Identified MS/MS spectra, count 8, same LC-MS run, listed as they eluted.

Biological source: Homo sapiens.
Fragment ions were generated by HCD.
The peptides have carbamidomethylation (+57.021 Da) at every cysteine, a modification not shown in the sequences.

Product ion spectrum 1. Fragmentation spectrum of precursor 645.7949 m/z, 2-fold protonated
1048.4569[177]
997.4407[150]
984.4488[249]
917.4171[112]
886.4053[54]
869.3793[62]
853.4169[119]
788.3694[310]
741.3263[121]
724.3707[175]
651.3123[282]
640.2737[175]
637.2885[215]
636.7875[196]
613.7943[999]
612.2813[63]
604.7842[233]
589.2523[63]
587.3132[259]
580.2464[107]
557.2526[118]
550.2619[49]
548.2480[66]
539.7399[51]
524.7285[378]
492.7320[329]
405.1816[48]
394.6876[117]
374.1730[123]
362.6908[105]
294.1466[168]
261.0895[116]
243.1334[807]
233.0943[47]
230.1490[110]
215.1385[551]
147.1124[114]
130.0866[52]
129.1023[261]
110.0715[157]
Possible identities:
1. LEMEHTQQM(ox)K (prob. 99%)
Modified residues: oxidation on M9
Bond coverage: 9 of 9
Observed mass: 1289.575 Da
Labelled peaks:
1048.4569[177] = y8
997.4407[150] = b8
984.4488[249] = y8-CH4SO
917.4171[112] = y7
886.4053[54] = unassigned
869.3793[62] = b7
853.4169[119] = y7-CH4SO
788.3694[310] = y6
741.3263[121] = b6
724.3707[175] = y6-CH4SO
651.3123[282] = y5
640.2737[175] = b5
637.2885[215] = prec-NH3²⁺
636.7875[196] = prec-H2O²⁺
613.7943[999] = prec-CH4SO²⁺
612.2813[63] = a5
604.7842[233] = unassigned
589.2523[63] = y9²⁺
587.3132[259] = y5-CH4SO
580.2464[107] = y9-H2O²⁺
557.2526[118] = y9-CH4SO²⁺
550.2619[49] = y4
548.2480[66] = unassigned
539.7399[51] = unassigned
524.7285[378] = y8²⁺
492.7320[329] = y8-CH4SO²⁺
405.1816[48] = y3-NH3
394.6876[117] = y6²⁺
374.1730[123] = b3
362.6908[105] = y6-CH4SO²⁺
294.1466[168] = y2
261.0895[116] = internal EM
243.1334[807] = b2
233.0943[47] = internal EM-CO
230.1490[110] = y2-CH4SO
215.1385[551] = a2
147.1124[114] = y1
130.0866[52] = y1-NH3
129.1023[261] = y1-H2O
110.0715[157] = imm H

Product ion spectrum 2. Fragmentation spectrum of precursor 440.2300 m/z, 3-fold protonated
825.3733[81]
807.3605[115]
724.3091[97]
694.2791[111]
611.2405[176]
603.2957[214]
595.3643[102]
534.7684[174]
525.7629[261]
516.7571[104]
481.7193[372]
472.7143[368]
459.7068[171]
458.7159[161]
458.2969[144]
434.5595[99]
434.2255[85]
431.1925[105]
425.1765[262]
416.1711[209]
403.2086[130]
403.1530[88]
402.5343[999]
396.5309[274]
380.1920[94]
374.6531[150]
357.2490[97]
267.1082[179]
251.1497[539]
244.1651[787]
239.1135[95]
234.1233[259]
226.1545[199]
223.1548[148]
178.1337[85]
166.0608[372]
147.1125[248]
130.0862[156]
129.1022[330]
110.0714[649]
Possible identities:
1. IHETNEHTLPK (prob. 99%)
Modified residues: none
Bond coverage: 7 of 10
Observed mass: 1317.668 Da
Labelled peaks:
825.3733[81] = unassigned
807.3605[115] = unassigned
724.3091[97] = unassigned
694.2791[111] = unassigned
611.2405[176] = unassigned
603.2957[214] = y10²⁺
595.3643[102] = unassigned
534.7684[174] = y9²⁺
525.7629[261] = y9-H2O²⁺
516.7571[104] = unassigned
481.7193[372] = b8²⁺
472.7143[368] = b8-H2O²⁺
459.7068[171] = unassigned
458.7159[161] = unassigned
458.2969[144] = y4
434.5595[99] = prec-H2O³⁺ M+1
434.2255[85] = prec-H2O³⁺
431.1925[105] = b7²⁺
425.1765[262] = unassigned
416.1711[209] = unassigned
403.2086[130] = unassigned
403.1530[88] = unassigned
402.5343[999] = y10³⁺
396.5309[274] = unassigned
380.1920[94] = b3
374.6531[150] = unassigned
357.2490[97] = y3
267.1082[179] = internal HE
251.1497[539] = b2
244.1651[787] = y2
239.1135[95] = internal HT
234.1233[259] = unassigned
226.1545[199] = y2-H2O
223.1548[148] = a2
178.1337[85] = unassigned
166.0608[372] = unassigned
147.1125[248] = y1
130.0862[156] = y1-NH3
129.1022[330] = y1-H2O
110.0714[649] = imm H

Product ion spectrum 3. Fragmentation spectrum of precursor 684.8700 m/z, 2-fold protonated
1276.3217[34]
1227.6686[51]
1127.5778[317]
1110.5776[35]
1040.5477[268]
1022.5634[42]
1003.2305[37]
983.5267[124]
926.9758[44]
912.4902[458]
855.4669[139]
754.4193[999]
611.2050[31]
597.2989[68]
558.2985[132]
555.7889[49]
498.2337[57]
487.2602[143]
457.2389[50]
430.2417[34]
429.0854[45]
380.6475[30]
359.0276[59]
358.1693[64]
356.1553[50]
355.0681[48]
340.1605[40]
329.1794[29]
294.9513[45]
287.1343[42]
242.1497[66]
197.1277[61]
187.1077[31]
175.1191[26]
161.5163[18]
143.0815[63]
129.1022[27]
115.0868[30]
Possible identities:
1. AAVSGAGTPVAGPTGR (prob. 90%)
Modified residues: none
Bond coverage: 11 of 15
Observed mass: 1367.725 Da
Labelled peaks:
1276.3217[34] = unassigned
1227.6686[51] = unassigned
1127.5778[317] = y13
1110.5776[35] = unassigned
1040.5477[268] = y12
1022.5634[42] = unassigned
1003.2305[37] = unassigned
983.5267[124] = y11
926.9758[44] = unassigned
912.4902[458] = y10
855.4669[139] = y9
754.4193[999] = y8
611.2050[31] = unassigned
597.2989[68] = b8-H2O
558.2985[132] = y6
555.7889[49] = unassigned
498.2337[57] = unassigned
487.2602[143] = y5
457.2389[50] = b6
430.2417[34] = y4
429.0854[45] = unassigned
380.6475[30] = unassigned
359.0276[59] = unassigned
358.1693[64] = unassigned
356.1553[50] = unassigned
355.0681[48] = unassigned
340.1605[40] = unassigned
329.1794[29] = b4
294.9513[45] = unassigned
287.1343[42] = internal GAGT
242.1497[66] = b3
197.1277[61] = internal PV
187.1077[31] = internal VS
175.1191[26] = y1
161.5163[18] = unassigned
143.0815[63] = b2
129.1022[27] = unassigned
115.0868[30] = a2

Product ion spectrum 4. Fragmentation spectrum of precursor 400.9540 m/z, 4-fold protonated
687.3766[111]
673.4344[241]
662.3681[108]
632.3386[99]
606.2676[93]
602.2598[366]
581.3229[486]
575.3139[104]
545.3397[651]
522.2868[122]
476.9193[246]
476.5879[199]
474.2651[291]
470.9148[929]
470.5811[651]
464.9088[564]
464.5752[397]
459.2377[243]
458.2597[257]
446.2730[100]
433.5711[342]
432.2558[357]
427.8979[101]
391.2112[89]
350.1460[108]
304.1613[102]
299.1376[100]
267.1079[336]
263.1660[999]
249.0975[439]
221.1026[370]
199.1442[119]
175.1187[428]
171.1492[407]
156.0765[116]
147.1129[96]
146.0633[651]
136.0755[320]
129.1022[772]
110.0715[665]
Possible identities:
1. (ac)-MEHTQQMKLKER (prob. 99%)
Modified residues: acetylation on the N-terminus
Bond coverage: 8 of 11
Observed mass: 1599.787 Da
Labelled peaks:
687.3766[111] = unassigned
673.4344[241] = y5
662.3681[108] = unassigned
632.3386[99] = unassigned
606.2676[93] = unassigned
602.2598[366] = unassigned
581.3229[486] = y9²⁺
575.3139[104] = unassigned
545.3397[651] = y4
522.2868[122] = y8-NH3²⁺
476.9193[246] = y11³⁺ M+1
476.5879[199] = y11³⁺
474.2651[291] = unassigned
470.9148[929] = unassigned
470.5811[651] = unassigned
464.9088[564] = unassigned
464.5752[397] = unassigned
459.2377[243] = unassigned
458.2597[257] = y7-NH3²⁺
446.2730[100] = unassigned
433.5711[342] = y10³⁺
432.2558[357] = y3
427.8979[101] = unassigned
391.2112[89] = unassigned
350.1460[108] = unassigned
304.1613[102] = y2
299.1376[100] = unassigned
267.1079[336] = unassigned
263.1660[999] = unassigned
249.0975[439] = unassigned
221.1026[370] = unassigned
199.1442[119] = unassigned
175.1187[428] = y1
171.1492[407] = unassigned
156.0765[116] = unassigned
147.1129[96] = unassigned
146.0633[651] = a1
136.0755[320] = unassigned
129.1022[772] = unassigned
110.0715[665] = imm H

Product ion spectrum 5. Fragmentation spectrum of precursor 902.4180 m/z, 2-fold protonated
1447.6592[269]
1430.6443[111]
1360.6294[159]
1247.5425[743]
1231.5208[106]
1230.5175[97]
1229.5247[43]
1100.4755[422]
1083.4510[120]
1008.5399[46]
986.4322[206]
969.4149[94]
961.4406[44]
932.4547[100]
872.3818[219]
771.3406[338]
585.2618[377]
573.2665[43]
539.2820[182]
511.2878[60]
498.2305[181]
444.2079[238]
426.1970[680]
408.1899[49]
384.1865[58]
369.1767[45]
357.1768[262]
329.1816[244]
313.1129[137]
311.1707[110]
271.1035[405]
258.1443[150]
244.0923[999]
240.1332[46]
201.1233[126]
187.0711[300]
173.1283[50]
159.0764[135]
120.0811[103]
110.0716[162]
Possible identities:
1. DAGLSIFNNTWSNIHD (prob. 99%)
Modified residues: none
Bond coverage: 13 of 15
Observed mass: 1802.821 Da
Labelled peaks:
1447.6592[269] = y12
1430.6443[111] = y12-NH3
1360.6294[159] = y11
1247.5425[743] = y10
1231.5208[106] = y10-NH3 M+1
1230.5175[97] = y10-NH3
1229.5247[43] = y10-H2O
1100.4755[422] = y9
1083.4510[120] = y9-NH3
1008.5399[46] = unassigned
986.4322[206] = y8
969.4149[94] = unassigned
961.4406[44] = unassigned
932.4547[100] = b9
872.3818[219] = y7
771.3406[338] = y6
585.2618[377] = y5
573.2665[43] = unassigned
539.2820[182] = b6-H2O
511.2878[60] = unassigned
498.2305[181] = y4
444.2079[238] = b5
426.1970[680] = b5-H2O
408.1899[49] = unassigned
384.1865[58] = y3
369.1767[45] = unassigned
357.1768[262] = b4
329.1816[244] = a4
313.1129[137] = unassigned
311.1707[110] = unassigned
271.1035[405] = y2
258.1443[150] = internal GLS
244.0923[999] = b3
240.1332[46] = internal GLS-H2O
201.1233[126] = internal LS
187.0711[300] = b2
173.1283[50] = internal LS-CO
159.0764[135] = a2
120.0811[103] = imm F
110.0716[162] = imm H

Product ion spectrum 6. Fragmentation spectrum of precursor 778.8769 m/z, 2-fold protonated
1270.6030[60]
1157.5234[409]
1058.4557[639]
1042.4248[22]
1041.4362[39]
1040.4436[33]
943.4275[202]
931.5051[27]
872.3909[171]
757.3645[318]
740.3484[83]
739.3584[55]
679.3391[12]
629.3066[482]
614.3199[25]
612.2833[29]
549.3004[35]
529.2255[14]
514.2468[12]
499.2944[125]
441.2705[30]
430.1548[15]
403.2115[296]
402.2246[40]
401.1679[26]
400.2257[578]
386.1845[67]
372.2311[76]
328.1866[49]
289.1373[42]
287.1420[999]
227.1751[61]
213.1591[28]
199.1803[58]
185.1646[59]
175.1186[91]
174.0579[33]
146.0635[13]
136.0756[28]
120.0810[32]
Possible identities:
1. (ac)-MLLVDADQPEPMR (prob. 99%)
Modified residues: acetylation on the N-terminus
Bond coverage: 10 of 12
Observed mass: 1555.739 Da
Labelled peaks:
1270.6030[60] = y11
1157.5234[409] = y10
1058.4557[639] = y9
1042.4248[22] = unassigned
1041.4362[39] = y9-NH3
1040.4436[33] = y9-H2O
943.4275[202] = y8
931.5051[27] = unassigned
872.3909[171] = y7
757.3645[318] = y6
740.3484[83] = unassigned
739.3584[55] = y6-H2O
679.3391[12] = unassigned
629.3066[482] = y5
614.3199[25] = b5
612.2833[29] = y5-NH3
549.3004[35] = unassigned
529.2255[14] = unassigned
514.2468[12] = y4-H2O
499.2944[125] = b4
441.2705[30] = internal LLVD
430.1548[15] = internal DADQ
403.2115[296] = y3
402.2246[40] = unassigned
401.1679[26] = internal VDAD
400.2257[578] = b3
386.1845[67] = y3-NH3
372.2311[76] = a3
328.1866[49] = internal LVD
289.1373[42] = unassigned
287.1420[999] = b2
227.1751[61] = internal LL
213.1591[28] = internal LV
199.1803[58] = internal LL-CO
185.1646[59] = internal LV-CO
175.1186[91] = y1
174.0579[33] = b1
146.0635[13] = a1
136.0756[28] = unassigned
120.0810[32] = unassigned

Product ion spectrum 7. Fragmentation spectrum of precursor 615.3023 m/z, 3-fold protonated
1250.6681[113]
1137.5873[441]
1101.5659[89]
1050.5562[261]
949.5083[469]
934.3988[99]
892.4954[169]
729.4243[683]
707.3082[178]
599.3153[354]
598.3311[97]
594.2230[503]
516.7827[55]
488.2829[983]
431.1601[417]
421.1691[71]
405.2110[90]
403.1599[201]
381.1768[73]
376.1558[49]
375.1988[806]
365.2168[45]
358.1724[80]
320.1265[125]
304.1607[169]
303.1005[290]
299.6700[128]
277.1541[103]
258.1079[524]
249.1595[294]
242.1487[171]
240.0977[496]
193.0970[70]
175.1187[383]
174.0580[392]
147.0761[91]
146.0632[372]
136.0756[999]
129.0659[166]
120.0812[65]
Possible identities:
1. (ac)-MEQYLSTGYLQIAER (prob. 99%)
Modified residues: acetylation on the N-terminus
Bond coverage: 13 of 14
Observed mass: 1842.885 Da
Labelled peaks:
1250.6681[113] = y11
1137.5873[441] = y10
1101.5659[89] = unassigned
1050.5562[261] = y9
949.5083[469] = y8
934.3988[99] = b8-H2O
892.4954[169] = y7
729.4243[683] = y6
707.3082[178] = b5
599.3153[354] = y5-NH3
598.3311[97] = y5-H2O
594.2230[503] = b4
516.7827[55] = y9-H2O²⁺
488.2829[983] = y4
431.1601[417] = b3
421.1691[71] = internal EQY
405.2110[90] = internal QYL
403.1599[201] = a3
381.1768[73] = unassigned
376.1558[49] = unassigned
375.1988[806] = y3
365.2168[45] = y6²⁺
358.1724[80] = y3-NH3
320.1265[125] = unassigned
304.1607[169] = y2
303.1005[290] = b2
299.6700[128] = y5-H2O²⁺
277.1541[103] = internal YL
258.1079[524] = internal EQ
249.1595[294] = internal YL-CO
242.1487[171] = internal LQ
240.0977[496] = internal EQ-H2O
193.0970[70] = unassigned
175.1187[383] = y1
174.0580[392] = b1
147.0761[91] = unassigned
146.0632[372] = a1
136.0756[999] = imm Y
129.0659[166] = unassigned
120.0812[65] = unassigned

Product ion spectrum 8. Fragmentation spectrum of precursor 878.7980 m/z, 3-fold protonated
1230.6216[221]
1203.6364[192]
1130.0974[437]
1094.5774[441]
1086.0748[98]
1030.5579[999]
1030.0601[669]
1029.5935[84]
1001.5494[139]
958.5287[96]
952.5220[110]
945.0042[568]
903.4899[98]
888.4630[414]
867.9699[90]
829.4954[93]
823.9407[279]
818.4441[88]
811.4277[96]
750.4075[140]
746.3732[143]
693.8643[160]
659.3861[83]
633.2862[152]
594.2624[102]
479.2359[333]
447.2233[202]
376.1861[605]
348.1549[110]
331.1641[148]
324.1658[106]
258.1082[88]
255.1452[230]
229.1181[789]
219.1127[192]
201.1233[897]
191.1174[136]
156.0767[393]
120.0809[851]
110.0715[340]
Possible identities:
1. DLFAEGLLEFLRPAVQQLDSHVH (prob. 99%)
Modified residues: none
Bond coverage: 15 of 22
Observed mass: 2633.372 Da
Labelled peaks:
1230.6216[221] = y11
1203.6364[192] = y21²⁺
1130.0974[437] = y20²⁺
1094.5774[441] = y19²⁺
1086.0748[98] = y19-NH3²⁺
1030.5579[999] = y18²⁺ M+1
1030.0601[669] = y18²⁺
1029.5935[84] = unassigned
1001.5494[139] = y17²⁺
958.5287[96] = unassigned
952.5220[110] = unassigned
945.0042[568] = y16²⁺
903.4899[98] = unassigned
888.4630[414] = y15²⁺
867.9699[90] = unassigned
829.4954[93] = unassigned
823.9407[279] = y14²⁺
818.4441[88] = unassigned
811.4277[96] = unassigned
750.4075[140] = y13²⁺
746.3732[143] = b7
693.8643[160] = y12²⁺
659.3861[83] = unassigned
633.2862[152] = b6
594.2624[102] = y5
479.2359[333] = y4
447.2233[202] = b4
376.1861[605] = b3
348.1549[110] = internal FAE
331.1641[148] = unassigned
324.1658[106] = internal SHV
258.1082[88] = internal AEG
255.1452[230] = y2
229.1181[789] = b2
219.1127[192] = internal FA
201.1233[897] = a2
191.1174[136] = internal FA-CO
156.0767[393] = y1
120.0809[851] = imm F
110.0715[340] = imm H